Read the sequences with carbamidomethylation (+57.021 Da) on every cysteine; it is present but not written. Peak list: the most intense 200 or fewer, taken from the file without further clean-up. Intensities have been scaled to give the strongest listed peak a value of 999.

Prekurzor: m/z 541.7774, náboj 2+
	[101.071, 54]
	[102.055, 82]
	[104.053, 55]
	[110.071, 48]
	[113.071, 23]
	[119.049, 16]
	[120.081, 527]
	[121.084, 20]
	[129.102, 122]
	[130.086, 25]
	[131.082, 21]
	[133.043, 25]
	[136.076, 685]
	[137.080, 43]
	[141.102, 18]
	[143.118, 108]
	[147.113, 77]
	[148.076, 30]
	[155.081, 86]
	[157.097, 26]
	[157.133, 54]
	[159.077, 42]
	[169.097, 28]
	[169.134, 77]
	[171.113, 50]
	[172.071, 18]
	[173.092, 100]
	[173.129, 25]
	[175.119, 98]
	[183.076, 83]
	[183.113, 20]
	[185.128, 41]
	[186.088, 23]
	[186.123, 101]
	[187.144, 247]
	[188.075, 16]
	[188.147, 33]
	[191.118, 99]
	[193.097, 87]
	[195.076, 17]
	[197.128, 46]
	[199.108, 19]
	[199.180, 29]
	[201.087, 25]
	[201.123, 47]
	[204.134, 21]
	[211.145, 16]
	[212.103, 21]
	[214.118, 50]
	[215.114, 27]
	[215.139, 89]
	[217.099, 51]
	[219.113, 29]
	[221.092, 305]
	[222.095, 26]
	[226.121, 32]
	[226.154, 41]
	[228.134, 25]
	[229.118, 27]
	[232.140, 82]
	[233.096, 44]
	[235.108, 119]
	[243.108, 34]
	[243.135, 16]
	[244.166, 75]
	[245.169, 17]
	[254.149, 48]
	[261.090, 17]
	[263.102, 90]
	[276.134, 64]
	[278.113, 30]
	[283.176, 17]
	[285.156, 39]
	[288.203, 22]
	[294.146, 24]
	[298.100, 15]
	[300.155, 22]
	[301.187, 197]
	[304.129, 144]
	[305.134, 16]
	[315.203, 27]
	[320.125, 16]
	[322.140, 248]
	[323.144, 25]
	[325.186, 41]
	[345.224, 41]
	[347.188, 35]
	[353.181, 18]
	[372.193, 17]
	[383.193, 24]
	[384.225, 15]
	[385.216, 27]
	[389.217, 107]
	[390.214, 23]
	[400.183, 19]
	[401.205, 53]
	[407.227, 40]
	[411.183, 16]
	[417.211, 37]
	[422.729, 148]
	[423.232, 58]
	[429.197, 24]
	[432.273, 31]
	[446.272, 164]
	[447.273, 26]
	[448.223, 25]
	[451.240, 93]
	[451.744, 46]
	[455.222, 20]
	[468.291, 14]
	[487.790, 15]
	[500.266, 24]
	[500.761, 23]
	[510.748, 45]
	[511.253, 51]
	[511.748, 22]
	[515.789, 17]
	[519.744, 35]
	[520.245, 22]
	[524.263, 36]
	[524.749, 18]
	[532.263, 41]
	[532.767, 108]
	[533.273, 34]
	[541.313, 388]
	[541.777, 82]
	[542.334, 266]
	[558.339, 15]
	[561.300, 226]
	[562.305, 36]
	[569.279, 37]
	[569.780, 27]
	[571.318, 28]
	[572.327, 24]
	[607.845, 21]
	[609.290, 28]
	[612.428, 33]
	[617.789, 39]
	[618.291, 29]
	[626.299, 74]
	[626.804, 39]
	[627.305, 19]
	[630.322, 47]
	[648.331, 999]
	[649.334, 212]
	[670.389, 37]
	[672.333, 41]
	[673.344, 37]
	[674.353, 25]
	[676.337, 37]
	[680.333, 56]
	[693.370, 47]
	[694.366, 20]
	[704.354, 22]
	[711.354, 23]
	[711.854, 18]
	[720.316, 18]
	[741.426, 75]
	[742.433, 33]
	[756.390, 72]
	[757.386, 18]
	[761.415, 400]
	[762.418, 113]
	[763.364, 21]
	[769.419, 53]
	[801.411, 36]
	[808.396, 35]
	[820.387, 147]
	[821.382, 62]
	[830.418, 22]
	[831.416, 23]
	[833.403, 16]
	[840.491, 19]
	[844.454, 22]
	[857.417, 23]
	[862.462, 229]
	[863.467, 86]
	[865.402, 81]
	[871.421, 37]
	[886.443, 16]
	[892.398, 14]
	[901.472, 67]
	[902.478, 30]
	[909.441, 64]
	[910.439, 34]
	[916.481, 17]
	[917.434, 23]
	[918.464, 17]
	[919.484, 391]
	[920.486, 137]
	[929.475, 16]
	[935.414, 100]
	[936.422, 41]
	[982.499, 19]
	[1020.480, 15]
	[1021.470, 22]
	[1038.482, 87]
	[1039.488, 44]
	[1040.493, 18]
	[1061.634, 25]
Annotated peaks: 175.119 -> y1 | 232.140 -> y2 | 345.224 -> y3 | 446.272 -> y4 | 561.300 -> y5 | 648.331 -> y6 | 761.415 -> y7 | 862.462 -> y8 | 919.484 -> y9 | 221.092 -> b2 | 322.140 -> b3 | 215.114 -> y2-NH3 | 630.322 -> y6-H2O | 844.454 -> y8-H2O | 422.729 -> y8-H2O²⁺ | 901.472 -> y9-H2O | 451.240 -> y9-H2O²⁺ | 304.129 -> b3-H2O | 417.211 -> b4-H2O | 720.316 -> b7-H2O | 833.403 -> b8-H2O | 193.097 -> a2 | 294.146 -> a3 | 532.767 -> parent-H2O²⁺ | 541.777 -> parent²⁺ | 131.082 -> int. GT-CO | 143.118 -> int. IG-CO | 159.077 -> int. GT | 171.113 -> int. IG | 173.129 -> int. LS-CO | 183.113 -> int. LS-H2O | 187.144 -> int. TL-CO | 197.128 -> int. TL-H2O | 201.123 -> int. LS | 215.139 -> int. TL | 136.076 -> Y immonium | 137.080 -> Y immonium+i | 188.147 -> int. TL-CO+i | 222.095 -> b2+i | 305.134 -> b3-H2O+i | 323.144 -> b3+i | 423.232 -> y8-H2O²⁺+i | 447.273 -> y4+i | 451.744 -> y9-H2O²⁺+i | 533.273 -> parent-H2O²⁺+i | 562.305 -> y5+i | 649.334 -> y6+i | 762.418 -> y7+i | 863.467 -> y8+i | 902.478 -> y9-H2O+i | 920.486 -> y9+i
Top hit: YGTLSDTIGR
Conf.: 99%
Mods: none
Theoretical neutral mass: 1081.5404 Da
Precursor error: -0.1 ppm
Bonds covered: 9 of 9
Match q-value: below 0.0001
Observed mass: 1081.540 Da
Order taken from the database: none
Probably mixed in: FDGSDLM[Oxidation]PGK, 2+, precursor 541.74. Ions: 147.113 -> y1 | 204.134 -> y2 | 263.102 -> b2 | 301.187 -> y3 | 320.125 -> b3 | 448.223 -> y4 | 676.337 -> y6 | 763.364 -> y7 | 820.387 -> y8 | 935.414 -> y9

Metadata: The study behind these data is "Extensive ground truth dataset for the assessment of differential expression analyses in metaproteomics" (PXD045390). FASP (pure cultures, matrix 1) or S-Trap (matrices 2, 3) lysis and tryptic digestion, C18 desalting; peptides mixed at defined ratios; 1 µg on 75 cm C18 nanoLC, 140 min gradient, Orbitrap Exploris 480 DDA top15. For digestion, trypsin was used. For these measurements the instrument was Orbitrap Exploris 480 and fragmentation was done by HCD.